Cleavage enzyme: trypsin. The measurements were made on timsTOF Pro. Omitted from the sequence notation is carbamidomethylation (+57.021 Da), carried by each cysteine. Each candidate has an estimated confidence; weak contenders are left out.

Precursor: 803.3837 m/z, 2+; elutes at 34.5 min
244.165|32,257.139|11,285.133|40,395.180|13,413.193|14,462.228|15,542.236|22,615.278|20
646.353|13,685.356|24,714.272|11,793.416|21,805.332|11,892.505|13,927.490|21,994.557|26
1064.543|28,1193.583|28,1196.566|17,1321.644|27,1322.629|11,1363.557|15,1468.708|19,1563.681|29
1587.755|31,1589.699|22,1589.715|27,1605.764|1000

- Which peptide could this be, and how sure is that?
  HFQEGDVFALSAER
Posterior probability: 0.99

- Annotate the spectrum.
  a2 = 257.14 | b2 = 285.13 | b3-H2O = 395.18 | b3 = 413.19 | y4 = 462.23 | b4 = 542.24 | y6 = 646.35 | b6 = 714.27 | y7 = 793.42 | y8 = 892.51 | y10 = 1064.54 | y11 = 1193.58 | y12 = 1321.64 | y13 = 1468.71 | prec = 1605.76

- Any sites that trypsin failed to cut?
  Missed cleavages: none.

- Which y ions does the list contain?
  y4, y6, y7, y8, y10, y11, y12 and y13.

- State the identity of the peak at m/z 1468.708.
  The ion y13 gives the peak at m/z 1468.708; it corresponds to the last 13 residues (FQEGDVFALSAER), charge 1+.

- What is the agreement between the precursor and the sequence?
  The calculated m/z is 803.3864, so the error is -3.4 ppm.